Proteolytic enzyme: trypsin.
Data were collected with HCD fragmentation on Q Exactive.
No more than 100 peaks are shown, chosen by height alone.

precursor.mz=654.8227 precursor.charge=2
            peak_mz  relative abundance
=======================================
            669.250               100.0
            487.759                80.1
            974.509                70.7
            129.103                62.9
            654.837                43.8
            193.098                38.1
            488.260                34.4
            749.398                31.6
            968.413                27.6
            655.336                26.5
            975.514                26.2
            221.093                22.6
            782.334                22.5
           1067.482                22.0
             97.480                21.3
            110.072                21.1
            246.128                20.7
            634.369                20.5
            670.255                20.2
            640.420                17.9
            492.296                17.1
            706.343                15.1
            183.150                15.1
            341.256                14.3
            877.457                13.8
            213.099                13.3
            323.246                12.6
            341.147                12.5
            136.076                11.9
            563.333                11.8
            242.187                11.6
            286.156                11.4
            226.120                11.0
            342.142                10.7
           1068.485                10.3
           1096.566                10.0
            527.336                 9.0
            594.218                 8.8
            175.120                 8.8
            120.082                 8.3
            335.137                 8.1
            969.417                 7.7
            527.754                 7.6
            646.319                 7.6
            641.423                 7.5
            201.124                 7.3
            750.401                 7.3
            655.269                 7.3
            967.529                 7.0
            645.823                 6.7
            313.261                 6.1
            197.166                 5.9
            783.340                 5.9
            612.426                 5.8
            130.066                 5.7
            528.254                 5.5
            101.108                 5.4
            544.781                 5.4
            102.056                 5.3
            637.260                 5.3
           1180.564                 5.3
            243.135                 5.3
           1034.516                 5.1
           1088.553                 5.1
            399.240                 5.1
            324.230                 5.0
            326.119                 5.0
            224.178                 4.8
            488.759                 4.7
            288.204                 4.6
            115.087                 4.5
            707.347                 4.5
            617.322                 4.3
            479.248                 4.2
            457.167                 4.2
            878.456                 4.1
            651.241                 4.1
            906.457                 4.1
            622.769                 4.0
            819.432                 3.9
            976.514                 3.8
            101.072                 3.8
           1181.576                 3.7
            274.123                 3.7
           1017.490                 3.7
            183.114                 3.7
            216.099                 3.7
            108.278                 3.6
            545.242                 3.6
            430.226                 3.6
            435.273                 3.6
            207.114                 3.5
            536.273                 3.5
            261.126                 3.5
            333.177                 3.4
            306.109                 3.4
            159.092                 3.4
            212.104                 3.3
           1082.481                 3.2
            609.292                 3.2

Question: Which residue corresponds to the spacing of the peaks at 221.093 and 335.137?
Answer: The observed gap, 114.044, agrees with the residue mass of asparagine (N), 114.043.

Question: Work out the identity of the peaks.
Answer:
| m/z | ion |
|---|---|
| 101.072 | immonium Q |
| 120.082 | immonium F |
| 136.076 | immonium Y |
| 175.120 | y1 |
| 193.098 | a2 |
| 221.093 | b2 |
| 288.204 | y2 |
| 335.137 | b3 |
| 341.147 | internal PQD |
| 430.226 | y8-H2O++ |
| 435.273 | y3 |
| 479.248 | y9-NH3++ |
| 487.759 | y9++ |
| 488.260 | y9++ M+1 |
| 488.759 | y9++ M+2 |
| 492.296 | y4 |
| 544.781 | y10++ |
| 563.333 | y5 |
| 634.369 | y6 |
| 645.823 | precursor-H2O++ |
| 646.319 | precursor-H2O++ M+1 |
| 749.398 | y7 |
| 750.401 | y7 M+1 |
| 877.457 | y8 |
| 878.456 | y8 M+1 |
| 974.509 | y9 |
| 975.514 | y9 M+1 |
| 976.514 | y9 M+2 |
| 1088.553 | y10 |

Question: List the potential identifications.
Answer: GYNPQDAAGFIR [0.99]

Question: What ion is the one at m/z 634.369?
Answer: That peak, m/z 634.369, is y6: the last 6 residues (AAGFIR), charge 1+.

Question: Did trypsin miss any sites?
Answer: No.

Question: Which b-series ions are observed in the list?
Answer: b2 and b3.